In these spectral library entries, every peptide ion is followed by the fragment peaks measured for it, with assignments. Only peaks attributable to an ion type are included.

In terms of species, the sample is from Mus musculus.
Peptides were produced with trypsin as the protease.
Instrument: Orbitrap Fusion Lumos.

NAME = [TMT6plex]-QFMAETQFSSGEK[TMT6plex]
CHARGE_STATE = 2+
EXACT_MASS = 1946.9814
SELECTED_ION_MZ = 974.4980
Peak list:
230.170=100 <cleaved tag>
276.135=6 <QF internal>
330.234=23 <a1>
358.228=66 <b1>
376.275=34 <y1>
477.303=14 <a2>
505.297=47 <b2>
562.340=15 <y3>
608.344=7 <a3>
636.338=38 <b3>
707.374=20 <b4>
736.403=18 <y5>
836.418=27 <b5>
883.473=13 <y6>
937.461=16 <b6>
1065.517=10 <b7>
1241.617=8 <y9>
END
Est. probability: 99%

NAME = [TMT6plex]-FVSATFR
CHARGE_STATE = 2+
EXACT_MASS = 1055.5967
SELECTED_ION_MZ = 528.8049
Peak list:
120.080=50 <imm F>
158.092=20 <y1-NH3>
175.119=86 <y1>
221.128=14 <TF-CO internal>
230.170=100 <cleaved tag>
249.123=14 <TF internal>
305.160=38 <y2-NH3>
322.187=14 <y2>
349.243=25 <a1>
377.238=59 <b1>
406.208=11 <y3-NH3>
448.312=10 <a2>
476.307=38 <b2>
545.327=11 <b3-H2O>
563.339=57 <b3>
581.304=24 <y5>
606.382=10 <a4>
616.365=11 <b4-H2O>
634.376=73 <b4>
680.372=46 <y6>
707.429=10 <a5>
717.413=27 <b5-H2O>
735.424=60 <b5>
864.480=8 <b6-H2O>
END
Est. probability: 99%